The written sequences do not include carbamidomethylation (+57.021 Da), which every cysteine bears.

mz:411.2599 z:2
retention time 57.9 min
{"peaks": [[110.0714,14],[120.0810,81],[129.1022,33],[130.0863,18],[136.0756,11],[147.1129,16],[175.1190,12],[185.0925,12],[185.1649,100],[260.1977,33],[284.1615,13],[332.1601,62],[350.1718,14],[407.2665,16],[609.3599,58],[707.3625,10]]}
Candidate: LVTTFLK (50%) or IVTTFLK (50%)
Mass alone cannot separate the I and L versions.
Assigned peaks, assuming the first:
mz,ion
147.1129,y1
260.1977,y2
407.2665,y3
609.3599,y5
129.1022,y1-H2O
130.0863,y1-NH3
185.1649,a2
332.1601,internal TTF-H2O
350.1718,internal TTF
120.0810,Imm-F

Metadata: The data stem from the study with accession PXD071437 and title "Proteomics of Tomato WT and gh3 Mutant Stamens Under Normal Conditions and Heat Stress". Derived from Solanum lycopersicum. Conditions of this sample: strain: Micro-Tom; material: stamens from 10 mm floral buds. Proteolysis was carried out with trypsin. Instrument for these spectra: Q Exactive.